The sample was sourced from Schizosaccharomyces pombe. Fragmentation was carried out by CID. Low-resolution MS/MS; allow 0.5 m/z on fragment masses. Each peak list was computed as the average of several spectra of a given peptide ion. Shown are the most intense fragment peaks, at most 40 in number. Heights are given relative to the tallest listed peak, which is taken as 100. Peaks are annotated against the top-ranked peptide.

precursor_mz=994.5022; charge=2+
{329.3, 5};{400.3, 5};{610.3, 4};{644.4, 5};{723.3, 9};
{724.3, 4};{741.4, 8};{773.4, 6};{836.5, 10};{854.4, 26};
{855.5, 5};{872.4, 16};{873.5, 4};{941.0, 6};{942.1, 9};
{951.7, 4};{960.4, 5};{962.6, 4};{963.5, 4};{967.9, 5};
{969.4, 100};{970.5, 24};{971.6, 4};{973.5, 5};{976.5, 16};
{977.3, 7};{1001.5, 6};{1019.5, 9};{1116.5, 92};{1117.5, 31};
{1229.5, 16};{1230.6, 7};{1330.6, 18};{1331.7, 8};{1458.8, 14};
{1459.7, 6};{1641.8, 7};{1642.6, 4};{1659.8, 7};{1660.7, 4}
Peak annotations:
mz,ion
329.3,y3+
400.3,y4+
644.4,y6+
773.4,y7+
969.4,y9+
1116.5,y10+
1229.5,y11+
1330.6,y12+
1458.8,y14+
1019.5,b10+
1659.8,b16+
741.4,b8-H2O+
1001.5,b10-H2O+
854.4,b9-H2O+ or y8-H2O+
872.4,y8+ or b9+
970.5,y9+ iso1
1117.5,y10+ iso1
1230.6,y11+ iso1
1331.7,y12+ iso1
1459.7,y14+ iso1
1660.7,b16+ iso1
Top hit: ISESLGATLFPVEEDAPGR
Probability: 99%
PTMs: none; Elemental formula: C87H138N22O31; Calculated mass: 1986.9898 Da; Matched intensity: 78%; From protein: V-type proton ATPase subunit a (vph1, O13742); Taxon: Schizosaccharomyces pombe